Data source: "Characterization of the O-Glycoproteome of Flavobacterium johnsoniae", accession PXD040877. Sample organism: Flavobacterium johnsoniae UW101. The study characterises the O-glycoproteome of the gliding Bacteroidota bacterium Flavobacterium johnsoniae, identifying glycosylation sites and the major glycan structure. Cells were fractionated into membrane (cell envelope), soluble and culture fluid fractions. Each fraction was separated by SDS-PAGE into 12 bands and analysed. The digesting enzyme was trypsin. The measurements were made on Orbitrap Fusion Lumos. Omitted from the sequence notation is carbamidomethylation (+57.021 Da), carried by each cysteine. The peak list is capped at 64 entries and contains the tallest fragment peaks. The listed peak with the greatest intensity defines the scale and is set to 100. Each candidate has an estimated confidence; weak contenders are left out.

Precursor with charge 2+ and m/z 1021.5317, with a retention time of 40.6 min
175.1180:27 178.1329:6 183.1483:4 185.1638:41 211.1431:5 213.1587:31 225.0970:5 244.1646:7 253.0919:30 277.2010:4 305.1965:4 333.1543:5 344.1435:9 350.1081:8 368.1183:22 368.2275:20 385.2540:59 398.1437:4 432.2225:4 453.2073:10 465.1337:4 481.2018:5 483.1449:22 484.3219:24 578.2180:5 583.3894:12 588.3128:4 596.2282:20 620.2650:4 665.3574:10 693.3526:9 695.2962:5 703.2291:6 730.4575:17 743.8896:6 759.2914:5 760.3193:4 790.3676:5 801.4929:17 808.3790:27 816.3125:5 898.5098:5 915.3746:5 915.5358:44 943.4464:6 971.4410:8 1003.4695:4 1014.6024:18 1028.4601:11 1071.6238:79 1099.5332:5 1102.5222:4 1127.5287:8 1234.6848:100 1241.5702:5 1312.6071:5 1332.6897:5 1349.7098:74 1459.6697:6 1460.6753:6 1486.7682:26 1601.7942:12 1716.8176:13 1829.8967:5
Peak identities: 175.1180 -> y1 +R | 385.2540 -> y3 +PL | 484.3219 -> y4 +V | 583.3894 -> y5 +V | 730.4575 -> y6 +F | 801.4929 -> y7 +A | 915.5358 -> y8 +N | 1014.6024 -> y9 +V | 1071.6238 -> y10 +G | 1234.6848 -> y11 +Y | 1349.7098 -> y12 +D | 1486.7682 -> y13 +H | 743.8896 -> y13^2 | 1601.7942 -> y14 +D | 1716.8176 -> y15 +D | 1829.8967 -> y16 +I | 213.1587 -> b2 +LV | 693.3526 -> b6 | 808.3790 -> b7 +D | 971.4410 -> b8 +Y | 1028.4601 -> b9 +G | 1127.5287 -> b10 +V | 1241.5702 -> b11 +N | 1312.6071 -> b12 +A | 1459.6697 -> b13 +F | 368.2275 -> y3-17 | 898.5098 -> y8-17 | 1332.6897 -> y12-17 | 790.3676 -> b7-18 | 185.1638 -> a2 | 665.3574 -> a6 | 943.4464 -> a8 | 1099.5332 -> a10 | 183.1483 -> internal-PL-28 | 211.1431 -> internal-PL | 225.0970 -> internal-DH-28 | 253.0919 -> internal-DH | 333.1543 -> internal-NAF | 344.1435 -> internal-IDD | 368.1183 -> internal-DDH | 432.2225 -> internal-VNAF | 481.2018 -> internal-IDDH | 483.1449 -> internal-DDHD | 1460.6753 -> b13 iso1
Possible identities:
#1 LVIDDHDYGVNAFVVPLR - 0.99
PTMs: none; Precursor error: -7.1 ppm; Explained intensity: 88%; Bond coverage: 15 of 17; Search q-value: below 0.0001; Measured neutral mass: 2041.049 Da